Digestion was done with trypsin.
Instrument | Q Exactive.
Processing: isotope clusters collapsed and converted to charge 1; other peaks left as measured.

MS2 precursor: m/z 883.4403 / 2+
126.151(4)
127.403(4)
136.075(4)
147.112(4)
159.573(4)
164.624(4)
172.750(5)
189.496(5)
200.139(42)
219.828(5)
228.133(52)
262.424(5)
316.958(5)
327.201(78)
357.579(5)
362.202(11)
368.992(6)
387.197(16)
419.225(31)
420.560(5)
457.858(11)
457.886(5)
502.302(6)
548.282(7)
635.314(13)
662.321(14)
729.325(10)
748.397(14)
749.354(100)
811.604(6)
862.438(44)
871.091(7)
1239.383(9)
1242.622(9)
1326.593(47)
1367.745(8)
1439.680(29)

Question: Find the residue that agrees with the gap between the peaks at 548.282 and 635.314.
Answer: Here the gap is 87.032, a match for serine (S) with its residue mass of 87.032.

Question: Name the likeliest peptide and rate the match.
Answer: NLVIADDNYLSWQSK
Probability: 99%
Other contenders: none found

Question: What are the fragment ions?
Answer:
b3: 327.201
b2: 228.133
y11: 1326.593
a2: 200.139
y12: 1439.680
y6: 748.397
y5: 635.314
y3: 362.202
y4: 548.282
y1: 147.112
immonium Y: 136.075

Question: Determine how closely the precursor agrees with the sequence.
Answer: Calculated m/z: 883.4414; error: -1.3 ppm.

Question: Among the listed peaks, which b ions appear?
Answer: b2 and b3.

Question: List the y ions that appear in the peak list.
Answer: y1, y3, y4, y5, y6, y11 and y12.

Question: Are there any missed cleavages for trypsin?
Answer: It has none.